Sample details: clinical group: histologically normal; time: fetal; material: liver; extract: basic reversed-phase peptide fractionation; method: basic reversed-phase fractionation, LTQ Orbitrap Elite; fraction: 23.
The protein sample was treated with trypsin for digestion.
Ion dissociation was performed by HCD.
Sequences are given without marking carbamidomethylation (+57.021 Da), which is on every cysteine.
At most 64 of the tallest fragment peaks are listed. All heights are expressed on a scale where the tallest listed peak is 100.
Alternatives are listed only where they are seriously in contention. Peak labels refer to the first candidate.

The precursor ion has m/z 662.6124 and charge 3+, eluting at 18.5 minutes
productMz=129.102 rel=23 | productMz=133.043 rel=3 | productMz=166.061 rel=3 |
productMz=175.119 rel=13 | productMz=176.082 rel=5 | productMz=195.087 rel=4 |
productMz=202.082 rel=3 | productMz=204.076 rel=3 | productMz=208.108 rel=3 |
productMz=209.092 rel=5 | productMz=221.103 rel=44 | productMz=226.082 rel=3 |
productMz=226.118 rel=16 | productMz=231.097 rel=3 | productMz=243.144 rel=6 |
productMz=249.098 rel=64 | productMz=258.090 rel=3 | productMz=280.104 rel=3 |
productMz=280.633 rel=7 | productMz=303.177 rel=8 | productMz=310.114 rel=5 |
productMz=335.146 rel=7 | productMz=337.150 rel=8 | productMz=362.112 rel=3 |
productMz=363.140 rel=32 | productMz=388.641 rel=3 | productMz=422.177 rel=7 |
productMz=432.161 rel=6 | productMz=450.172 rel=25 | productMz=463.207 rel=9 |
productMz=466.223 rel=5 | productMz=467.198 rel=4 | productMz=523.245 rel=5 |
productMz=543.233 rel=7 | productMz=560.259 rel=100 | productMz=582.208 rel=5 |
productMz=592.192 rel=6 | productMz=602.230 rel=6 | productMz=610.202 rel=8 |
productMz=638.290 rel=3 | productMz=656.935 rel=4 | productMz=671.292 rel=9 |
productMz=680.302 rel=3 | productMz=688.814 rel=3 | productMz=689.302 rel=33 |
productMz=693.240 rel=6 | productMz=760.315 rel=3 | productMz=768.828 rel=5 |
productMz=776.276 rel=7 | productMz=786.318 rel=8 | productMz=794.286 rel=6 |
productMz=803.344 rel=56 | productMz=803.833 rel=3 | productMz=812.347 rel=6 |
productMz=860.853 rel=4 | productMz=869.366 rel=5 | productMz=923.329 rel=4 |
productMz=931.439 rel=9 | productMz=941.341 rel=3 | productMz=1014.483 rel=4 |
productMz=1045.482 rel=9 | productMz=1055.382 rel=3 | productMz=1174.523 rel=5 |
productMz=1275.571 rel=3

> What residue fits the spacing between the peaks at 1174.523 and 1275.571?
Spacing 101.048 -> threonine (T), residue mass 101.048.

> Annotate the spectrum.
* 175.119 = y1
* 303.177 = y3
* 463.207 = y4
* 560.259 = y5
* 280.633 = y5++
* 689.302 = y6
* 803.344 = y7
* 931.439 = y8
* 466.223 = y8++
* 1045.482 = y9
* 523.245 = y9++
* 1174.523 = y10
* 1275.571 = y11
* 638.290 = y11++
* 688.814 = y12++
* 768.828 = y13++
* 812.347 = y14++
* 869.366 = y15++
* 249.098 = b2
* 363.140 = b3
* 450.172 = b4
* 610.202 = b5
* 941.341 = b8
* 1055.382 = b9
* 543.233 = y5-NH3
* 671.292 = y6-H2O
* 786.318 = y7-NH3
* 680.302 = y12-NH3++
* 760.315 = y13-NH3++
* 803.833 = y14-NH3++
* 860.853 = y15-NH3++
* 432.161 = b4-H2O
* 592.192 = b5-H2O
* 693.240 = b6-H2O
* 794.286 = b7-H2O
* 923.329 = b8-H2O
* 221.103 = a2
* 335.146 = a3
* 422.177 = a4
* 582.208 = a5
* 656.935 = precursor-NH3+++
* 202.082 = internal NS
* 231.097 = internal TE
* 243.144 = internal NK
* 258.090 = internal PC
* 362.112 = internal NSC
* 133.043 = imm(C(cam))

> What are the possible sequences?
[-17.0265]-QHNSCTTENKNEPCGAR (confidence 99%)

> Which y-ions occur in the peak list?
y1, y3, y4, y5, y6, y7, y8, y9, y10, y11, y12, y13, y14 and y15.